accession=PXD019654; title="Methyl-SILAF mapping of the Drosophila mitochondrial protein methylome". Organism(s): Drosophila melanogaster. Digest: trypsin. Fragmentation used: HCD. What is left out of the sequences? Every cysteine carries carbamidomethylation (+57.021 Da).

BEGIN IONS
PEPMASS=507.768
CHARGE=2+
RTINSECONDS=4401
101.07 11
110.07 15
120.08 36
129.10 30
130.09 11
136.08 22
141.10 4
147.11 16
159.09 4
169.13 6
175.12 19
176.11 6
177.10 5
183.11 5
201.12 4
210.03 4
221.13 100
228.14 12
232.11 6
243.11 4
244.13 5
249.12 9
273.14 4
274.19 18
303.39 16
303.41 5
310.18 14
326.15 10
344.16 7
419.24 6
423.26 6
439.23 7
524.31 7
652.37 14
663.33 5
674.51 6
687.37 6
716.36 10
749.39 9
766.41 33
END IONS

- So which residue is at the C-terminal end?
  Lysine, symbol K.

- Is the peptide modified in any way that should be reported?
  No reportable modification.

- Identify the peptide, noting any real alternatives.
  TFNGATIYK
ID confidence: confident

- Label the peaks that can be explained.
  * 147.11 = y1
* 310.18 = y2
* 423.26 = y3
* 524.31 = y4
* 652.37 = y6
* 766.41 = y7
* 249.12 = b2
* 129.10 = y1-H2O
* 130.09 = y1-NH3
* 749.39 = y7-NH3
* 221.13 = a2
* 243.11 = internal NGA
* 344.16 = internal NGAT
* 120.08 = imm(F)
* 136.08 = imm(Y)

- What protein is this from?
  Regucalcin (regucalcin-RD, C6TP78), residues 249 to 257; number of other genes with the same peptide: 1.